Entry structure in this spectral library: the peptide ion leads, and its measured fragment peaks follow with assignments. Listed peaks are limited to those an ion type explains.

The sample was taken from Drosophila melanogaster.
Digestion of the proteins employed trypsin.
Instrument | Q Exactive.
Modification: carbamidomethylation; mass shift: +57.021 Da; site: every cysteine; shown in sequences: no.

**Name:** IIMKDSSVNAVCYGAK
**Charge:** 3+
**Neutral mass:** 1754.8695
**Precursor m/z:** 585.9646
1270.571 , 15 "y12"; 1253.553 , 5 "y12-NH3"; 1155.548 , 5 "y11"; 1068.518 , 5 "y10"; 988.513 , 6 "b9";
981.482 , 6 "y9"; 882.415 , 55 "y8"; 874.470 , 16 "b8"; 865.391 , 9 "y8-NH3"; 775.403 , 24 "b7";
768.373 , 42 "y7"; 765.860 , 14 "y14++ iso1"; 765.359 , 11 "y14++"; 757.391 , 17 "b7-H2O"; 699.838 , 10 "y13++";
697.335 , 59 "y6"; 691.326 , 5 "y13-NH3++"; 688.367 , 5 "b6"; 601.339 , 6 "b5"; 598.266 , 100 "y5";
452.162 , 6 "internal CYGA"; 438.236 , 33 "y4"; 418.195 , 6 "internal KDSS"; 381.123 , 17 "internal CYG"; 375.170 , 8 "internal MKD";
349.169 , 5 "y6++"; 285.156 , 8 "internal VNA"; 275.171 , 30 "y3"; 260.144 , 11 "internal MK"; 227.176 , 32 "b2";
218.150 , 8 "y2"; 199.181 , 90 "a2"; 186.087 , 9 "internal NA"; 158.093 , 12 "internal NA-CO"; 147.113 , 11 "y1";
136.076 , 6 "Y immonium"; 130.087 , 8 "y1-NH3"; 129.103 , 56 "y1-H2O"
Match confidence: very high, 99%

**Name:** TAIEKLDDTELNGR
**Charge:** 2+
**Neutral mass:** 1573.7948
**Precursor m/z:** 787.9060
1289.636 , 37 "y11"; 1160.594 , 41 "y10"; 1032.498 , 100 "y9"; 919.412 , 72 "y8"; 886.457 , 7 "b8";
804.385 , 32 "y7"; 779.399 , 17 "prec-NH3++"; 778.901 , 11 "prec-H2O++"; 771.429 , 7 "b7"; 737.381 , 7 "y13++";
728.383 , 5 "y13-H2O++"; 701.864 , 24 "y12++"; 689.359 , 34 "y6"; 656.402 , 18 "b6"; 645.322 , 18 "y11++";
638.390 , 8 "b6-H2O"; 636.317 , 8 "y11-H2O++"; 588.310 , 7 "y5"; 580.800 , 34 "y10++"; 543.314 , 8 "b5";
459.267 , 12 "y4"; 415.219 , 20 "b4"; 387.222 , 4 "a4"; 371.229 , 8 "internal IEK"; 346.183 , 7 "y3";
286.177 , 30 "b3"; 258.145 , 13 "internal EK"; 243.134 , 15 "internal IE"; 240.135 , 34 "internal EK-H2O"; 232.141 , 6 "y2";
173.092 , 33 "b2"; 145.097 , 17 "a2"
Match confidence: very high, 99%